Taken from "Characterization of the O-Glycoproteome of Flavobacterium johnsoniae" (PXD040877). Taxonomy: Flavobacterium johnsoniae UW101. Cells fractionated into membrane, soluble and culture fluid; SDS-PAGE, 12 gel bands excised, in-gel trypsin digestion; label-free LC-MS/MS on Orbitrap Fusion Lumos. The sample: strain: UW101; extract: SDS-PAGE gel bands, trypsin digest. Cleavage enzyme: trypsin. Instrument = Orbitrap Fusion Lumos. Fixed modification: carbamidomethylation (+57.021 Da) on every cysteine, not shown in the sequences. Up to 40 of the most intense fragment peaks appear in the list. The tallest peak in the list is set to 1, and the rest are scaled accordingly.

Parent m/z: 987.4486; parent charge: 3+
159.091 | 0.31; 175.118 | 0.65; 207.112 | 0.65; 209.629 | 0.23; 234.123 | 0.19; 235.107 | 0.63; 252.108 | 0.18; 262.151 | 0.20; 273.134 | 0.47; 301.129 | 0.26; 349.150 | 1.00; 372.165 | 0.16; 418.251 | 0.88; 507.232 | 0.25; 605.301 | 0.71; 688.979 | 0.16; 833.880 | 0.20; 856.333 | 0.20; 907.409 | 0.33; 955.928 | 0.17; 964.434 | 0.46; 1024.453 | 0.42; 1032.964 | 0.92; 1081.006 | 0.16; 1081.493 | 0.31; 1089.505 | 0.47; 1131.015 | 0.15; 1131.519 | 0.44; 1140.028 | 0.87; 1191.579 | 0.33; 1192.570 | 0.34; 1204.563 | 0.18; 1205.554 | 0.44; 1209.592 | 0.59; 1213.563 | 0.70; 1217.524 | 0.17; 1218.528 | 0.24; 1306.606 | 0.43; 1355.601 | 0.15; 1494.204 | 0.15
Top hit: YANWFTLHNFNNNDGNYQTIDSRR
Certainty: near certain
Mods: none | Elemental formula: C130H182N40O41 | Monoisotopic mass: 2959.3386 Da | Precursor mass error: -4.9 ppm | Bonds covered: 12 of 23 | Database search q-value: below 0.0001 | From protein: SusC-like TonB-dependent receptor (Fjoh_4559, A5FB67) | Observed mass: 2959.324 Da | Order not shown by the fragments: Y1-A2, N11-D14, G15-D21, S22-R23
Fragment assignments:
159.091  immonium W
175.118  y1
207.112  a2
209.629  y3^2
235.107  b2
252.108  HN internal
273.134  NW-28 internal
301.129  NW internal
349.150  b3
372.165  ANW internal
418.251  y3
605.301  y10^2
833.880  y14^2
907.409  y15^2
955.928  y16-17^2
964.434  y16^2
1024.453  y17-17^2
1032.964  y17^2
1089.505  y18^2
1131.015  y19-18^2
1131.519  y19-17^2
1140.028  y19^2
1191.579  y10-18
1192.570  y10-17
1204.563  y20-18^2
1209.592  y10
1213.563  y20^2
1306.606  y21^2